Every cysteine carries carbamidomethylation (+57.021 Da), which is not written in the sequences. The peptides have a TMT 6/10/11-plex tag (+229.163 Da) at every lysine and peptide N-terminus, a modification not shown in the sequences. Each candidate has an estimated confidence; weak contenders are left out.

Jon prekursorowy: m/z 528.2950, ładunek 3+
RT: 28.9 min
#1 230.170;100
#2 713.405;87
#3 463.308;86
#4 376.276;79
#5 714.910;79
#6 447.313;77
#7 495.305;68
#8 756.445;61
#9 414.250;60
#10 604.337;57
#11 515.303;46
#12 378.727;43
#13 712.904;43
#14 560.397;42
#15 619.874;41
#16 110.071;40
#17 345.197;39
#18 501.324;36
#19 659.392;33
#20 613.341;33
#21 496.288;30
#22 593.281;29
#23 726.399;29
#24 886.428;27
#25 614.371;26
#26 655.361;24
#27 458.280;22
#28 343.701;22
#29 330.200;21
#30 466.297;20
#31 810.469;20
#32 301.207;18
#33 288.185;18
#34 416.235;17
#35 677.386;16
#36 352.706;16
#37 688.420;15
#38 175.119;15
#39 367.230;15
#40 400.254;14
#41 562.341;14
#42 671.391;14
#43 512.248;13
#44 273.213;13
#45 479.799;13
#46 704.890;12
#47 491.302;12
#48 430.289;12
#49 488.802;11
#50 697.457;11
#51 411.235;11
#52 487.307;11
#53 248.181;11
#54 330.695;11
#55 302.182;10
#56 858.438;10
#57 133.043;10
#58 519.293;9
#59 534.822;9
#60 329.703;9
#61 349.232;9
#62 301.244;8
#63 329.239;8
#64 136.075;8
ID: APEQACHLAK
Match confidence: high
Modified residues: only the fixed ones
Molecular formula: C63[13C]8H117N17[15N]2O19S
Theoretical neutral mass: 1581.8703 Da
Precursor mass error: -4.5 ppm
Share of listed intensity explained: 28%
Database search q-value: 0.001
Organism: Homo sapiens
Residues whose order the peaks leave open: P2-Q4
Annotation:
#1 230.170;100 [tag ion]
#2 713.405;87 [none]
#3 463.308;86 [none]
#4 376.276;79 [y1]
#5 714.910;79 [none]
#6 447.313;77 [y2]
#7 495.305;68 [none]
#8 756.445;61 [none]
#9 414.250;60 [none]
#10 604.337;57 [none]
#11 515.303;46 [none]
#12 378.727;43 [none]
#13 712.904;43 [none]
#14 560.397;42 [y3]
#15 619.874;41 [none]
#16 110.071;40 [immonium H]
#17 345.197;39 [none]
#18 501.324;36 [none]
#19 659.392;33 [none]
#20 613.341;33 [none]
#21 496.288;30 [none]
#22 593.281;29 [none]
#23 726.399;29 [b5]
#24 886.428;27 [b6]
#25 614.371;26 [none]
#26 655.361;24 [b4]
#27 458.280;22 [none]
#28 343.701;22 [none]
#29 330.200;21 [none]
#30 466.297;20 [none]
#31 810.469;20 [none]
#32 301.207;18 [b1]
#33 288.185;18 [none]
#34 416.235;17 [none]
#35 677.386;16 [none]
#36 352.706;16 [none]
#37 688.420;15 [none]
#38 175.119;15 [none]
#39 367.230;15 [none]
#40 400.254;14 [none]
#41 562.341;14 [none]
#42 671.391;14 [none]
#43 512.248;13 [b7++]
#44 273.213;13 [a1]
#45 479.799;13 [none]
#46 704.890;12 [none]
#47 491.302;12 [none]
#48 430.289;12 [y2-NH3]
#49 488.802;11 [none]
#50 697.457;11 [y4]
#51 411.235;11 [none]
#52 487.307;11 [none]
#53 248.181;11 [none]
#54 330.695;11 [none]
#55 302.182;10 [none]
#56 858.438;10 [a6]
#57 133.043;10 [immonium C(cam)]
#58 519.293;9 [none]
#59 534.822;9 [none]
#60 329.703;9 [none]
#61 349.232;9 [y4++]
#62 301.244;8 [none]
#63 329.239;8 [none]
#64 136.075;8 [none]

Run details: The study's record names Homo sapiens and Mus musculus. Proteins were cut into peptides with trypsin. Fragmentation technique: HCD.